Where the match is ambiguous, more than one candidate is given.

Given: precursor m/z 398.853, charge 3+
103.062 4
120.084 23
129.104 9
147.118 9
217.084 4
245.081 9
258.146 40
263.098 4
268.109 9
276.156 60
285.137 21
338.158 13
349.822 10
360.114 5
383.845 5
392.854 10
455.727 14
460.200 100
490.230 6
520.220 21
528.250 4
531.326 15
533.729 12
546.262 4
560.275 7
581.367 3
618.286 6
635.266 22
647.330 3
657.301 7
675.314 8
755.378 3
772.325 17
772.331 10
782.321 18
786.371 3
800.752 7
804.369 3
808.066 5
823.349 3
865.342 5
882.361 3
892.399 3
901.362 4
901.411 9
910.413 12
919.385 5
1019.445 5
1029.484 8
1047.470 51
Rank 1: FHKFDEDEK
Probability correct: 99%
Cleavages seen: 6 of 8
Protein match: Glycerol-3-phosphate dehydrogenase, mitochondrial (Gpd2, Q64521)
Residues: 632-640
Organism: Mus musculus
Observed mass: 1193.537 Da
Residues the ladder does not order: F4-D5, E8-K9
Assigned peaks: 276.156: y2 +EK, 520.220: y4 +ED, 782.321: y6 +FD, 910.413: y7 +K, 1047.470: y8 +H, 285.137: b2 +FH, 675.314: b5 +KFD, 804.369: b6 +E, 919.385: b7 +D, 460.200: b7^2, 258.146: y2-H2O, 892.399: y7-H2O, 1029.484: y8-H2O, 786.371: b6-H2O, 647.330: a5, 392.854: p-H2O^3, 120.084: imm F

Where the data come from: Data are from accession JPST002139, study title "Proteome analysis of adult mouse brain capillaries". Taxonomy: Mus musculus. Experimental condition: time: adult. Proteins were cut into peptides with trypsin. Data were collected on TripleTOF 5600.